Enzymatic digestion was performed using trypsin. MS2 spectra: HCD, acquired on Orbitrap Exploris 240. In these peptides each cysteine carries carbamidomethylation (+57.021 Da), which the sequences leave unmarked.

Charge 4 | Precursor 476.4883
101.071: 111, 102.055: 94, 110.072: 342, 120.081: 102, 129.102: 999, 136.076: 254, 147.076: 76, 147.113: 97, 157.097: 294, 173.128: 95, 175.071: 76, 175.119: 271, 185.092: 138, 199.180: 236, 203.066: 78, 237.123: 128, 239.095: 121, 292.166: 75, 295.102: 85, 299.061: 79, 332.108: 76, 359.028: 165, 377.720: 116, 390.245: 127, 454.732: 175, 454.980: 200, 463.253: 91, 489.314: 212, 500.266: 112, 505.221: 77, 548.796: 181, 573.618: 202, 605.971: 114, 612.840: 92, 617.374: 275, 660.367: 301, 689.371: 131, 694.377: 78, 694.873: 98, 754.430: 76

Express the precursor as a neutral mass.
In daltons, 1901.924, from (m/z − 1.00728) × 4.

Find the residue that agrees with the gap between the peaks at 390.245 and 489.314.
With a residue mass of 99.068, valine (V) matches the gap of 99.069.

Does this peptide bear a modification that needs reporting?
No.

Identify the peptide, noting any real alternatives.
SPSDEYKDNLHQVSKR (very high)

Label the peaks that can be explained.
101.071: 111 imm(Q), 102.055: 94 imm(E), 110.072: 342 imm(H), 120.081: 102 n/a, 129.102: 999 n/a, 136.076: 254 imm(Y), 147.076: 76 n/a, 147.113: 97 n/a, 157.097: 294 a2, 173.128: 95 n/a, 175.071: 76 int. SD-28, 175.119: 271 y1, 185.092: 138 b2, 199.180: 236 n/a, 203.066: 78 int. SD, 237.123: 128 n/a, 239.095: 121 n/a, 292.166: 75 int. YK, 295.102: 85 n/a, 299.061: 79 n/a, 332.108: 76 int. SDE, 359.028: 165 n/a, 377.720: 116 y6^2, 390.245: 127 y3, 454.732: 175 y15^4, 454.980: 200 y15^4 13C, 463.253: 91 y11^3, 489.314: 212 y4, 500.266: 112 n/a, 505.221: 77 n/a, 548.796: 181 y9^2, 573.618: 202 y14^3, 605.971: 114 y15^3, 612.840: 92 y10^2, 617.374: 275 y5, 660.367: 301 n/a, 689.371: 131 n/a, 694.377: 78 y11^2, 694.873: 98 y11^2 13C, 754.430: 76 y6